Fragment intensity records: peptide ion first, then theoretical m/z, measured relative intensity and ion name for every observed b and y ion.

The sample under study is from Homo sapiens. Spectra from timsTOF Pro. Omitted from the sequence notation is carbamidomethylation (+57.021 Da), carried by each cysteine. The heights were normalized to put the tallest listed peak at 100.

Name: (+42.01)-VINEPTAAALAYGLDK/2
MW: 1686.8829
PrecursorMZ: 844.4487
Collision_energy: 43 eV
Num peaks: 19
255.170 34 b2
262.140 30 y2
369.213 100 b3
432.245 26 y4
498.256 46 b4
595.309 66 y5
666.346 50 y6
696.356 13 b6
767.393 17 b7
779.430 45 y7
838.430 12 b8
850.467 38 y8
909.468 20 b9
921.504 58 y9
992.541 35 y10
1093.589 20 y11
1190.642 76 y12
1319.684 21 y13
1433.727 28 y14

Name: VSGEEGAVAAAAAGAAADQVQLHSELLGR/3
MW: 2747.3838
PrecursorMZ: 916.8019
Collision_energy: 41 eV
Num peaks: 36
345.224 74 y3
373.172 43 b4
502.214 23 b5
526.796 50 y9++
576.330 98 y10++
587.351 99 y5
630.273 51 b7
674.383 45 y6
697.873 36 y12++
729.341 33 b8
733.392 67 y13++
768.910 10 y14++
800.378 42 b9
804.429 35 y15++
811.442 45 y7
832.939 41 y16++
868.458 37 y17++
871.416 8 b10
903.977 73 y18++
924.526 8 y8
939.495 38 y19++
942.453 23 b11
975.014 92 y20++
1010.532 100 y21++
1013.490 17 b12
1038.011 36 b23++
1052.585 19 y9
1060.066 8 y22++
1084.527 24 b13
1095.585 17 y23++
1124.096 38 y24++
1188.617 47 y25++
1279.712 30 y11
1283.623 32 b16
1325.165 27 y28++
1664.871 31 y16

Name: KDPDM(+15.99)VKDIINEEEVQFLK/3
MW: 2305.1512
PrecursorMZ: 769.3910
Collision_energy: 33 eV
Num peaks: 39
244.129 21 b2
268.166 59 y4++
341.182 9 b3
407.265 32 y3
456.209 41 b4
473.221 80 b8++
511.264 23 y8++
529.763 54 b9++
535.324 70 y4
568.285 58 y9++
586.305 58 b10++
603.244 51 b5
624.827 50 y10++
634.392 20 y5
643.326 100 b11++
702.313 60 b6
707.848 56 b12++
763.435 45 y6
772.369 9 b13++
802.930 76 y13++
830.408 9 b7
836.890 44 b14++
852.464 83 y14++
886.425 61 b15++
892.477 23 y7
925.982 41 y15++
945.435 37 b8
950.454 56 b16++
983.496 43 y16++
1021.520 56 y8
1023.988 69 b17++
1032.022 83 y17++
1058.519 41 b9
1080.530 54 b18++
1089.535 36 y18++
1135.563 23 y9
1171.603 47 b10
1248.647 28 y10
1361.731 9 y11

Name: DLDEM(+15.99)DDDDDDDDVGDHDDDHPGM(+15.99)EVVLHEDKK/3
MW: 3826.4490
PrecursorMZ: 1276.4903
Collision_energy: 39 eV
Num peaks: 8
390.235 100 y3
656.336 66 y5
735.250 19 b6
769.420 75 y6
965.304 15 b8
1144.516 72 y20++
1317.056 96 y23++
1397.709 16 y12

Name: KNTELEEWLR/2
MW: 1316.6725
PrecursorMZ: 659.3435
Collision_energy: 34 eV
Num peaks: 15
243.145 21 b2
288.203 50 y2
344.193 19 b3
473.235 58 b4
474.282 91 y3
586.320 52 b5
603.325 52 y4
715.362 41 b6
732.367 88 y5
844.405 41 b7
845.452 82 y6
974.494 47 y7
1030.484 63 b8
1075.542 54 y8
1189.585 100 y9

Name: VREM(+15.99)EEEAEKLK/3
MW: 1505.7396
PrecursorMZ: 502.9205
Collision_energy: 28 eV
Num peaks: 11
385.219 47 b3
388.292 60 y3
423.732 90 y7++
460.195 49 b7++
517.334 45 y4
532.255 66 b4
588.372 100 y5
661.297 67 b5
717.414 59 y6
790.340 75 b6
919.383 38 b7

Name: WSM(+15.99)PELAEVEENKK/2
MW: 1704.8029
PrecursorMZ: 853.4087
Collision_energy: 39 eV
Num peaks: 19
274.119 41 b2
389.251 46 y3
421.154 80 b3
518.207 53 b4
518.293 84 y4
647.249 28 b5
647.336 49 y5
746.404 100 y6
760.333 25 b6
831.371 31 b7
875.447 91 y7
946.484 79 y8
960.413 14 b8
1059.482 18 b9
1059.568 18 y9
1188.524 27 b10
1188.611 12 y10
1285.663 66 y11
1519.731 6 y13

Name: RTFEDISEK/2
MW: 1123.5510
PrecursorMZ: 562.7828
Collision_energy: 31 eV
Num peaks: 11
276.155 35 y2
363.187 100 y3
476.271 52 y4
534.267 34 b4
591.298 17 y5
649.294 90 b5
720.341 31 y6
762.378 90 b6
849.410 61 b7
968.457 23 y8
978.453 55 b8

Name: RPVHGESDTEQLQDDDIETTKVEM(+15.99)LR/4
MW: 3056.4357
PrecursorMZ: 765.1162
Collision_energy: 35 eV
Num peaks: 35
254.161 33 b2
338.680 47 b6++
353.230 25 b3
382.196 32 b7++
439.709 44 b8++
446.750 58 y7++
490.233 24 b9++
490.288 43 b4
554.755 48 b10++
561.795 20 y9++
564.281 21 y4
618.337 35 y10++
618.784 60 b11++
663.349 41 y5
675.326 31 b12++
675.850 46 y11++
676.353 15 b6
733.364 40 y12++
763.385 31 b7
790.877 65 y13++
791.444 23 y6
854.382 47 b15++
854.907 100 y14++
878.411 40 b8
892.492 20 y7
911.449 25 y15++
975.478 51 y16++
979.459 14 b9
1039.999 25 y17++
1090.523 33 y18++
1108.502 18 b10
1134.007 40 b20++
1148.036 45 y19++
1235.666 13 y10
1349.644 31 b12

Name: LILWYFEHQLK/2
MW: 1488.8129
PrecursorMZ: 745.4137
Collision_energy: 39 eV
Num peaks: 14
227.175 100 b2
340.259 24 b3
388.255 32 y3
525.314 81 y4
526.339 34 b4
654.357 43 y5
689.402 25 b5
801.425 50 y6
964.489 91 y7
965.513 23 b7
1150.568 32 y8
1230.631 30 b9
1263.652 32 y9
1343.715 7 b10

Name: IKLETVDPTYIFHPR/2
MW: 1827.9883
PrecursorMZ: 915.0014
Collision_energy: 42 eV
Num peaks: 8
242.186 76 b2
409.231 89 y3
556.299 100 y4
799.456 83 b7
1030.547 85 y8
1145.574 28 y9
1244.642 89 y10
1345.690 61 y11

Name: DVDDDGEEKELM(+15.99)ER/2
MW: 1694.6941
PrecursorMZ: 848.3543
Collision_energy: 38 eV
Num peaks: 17
304.162 71 y2
330.130 100 b3
451.197 93 y3
560.183 99 b5
564.281 89 y4
617.205 13 b6
693.324 62 y5
746.247 37 b7
821.419 76 y6
875.290 34 b8
950.461 13 y7
1003.385 30 b9
1079.504 30 y8
1132.428 42 b10
1136.525 66 y9
1251.552 13 y10
1521.590 70 b13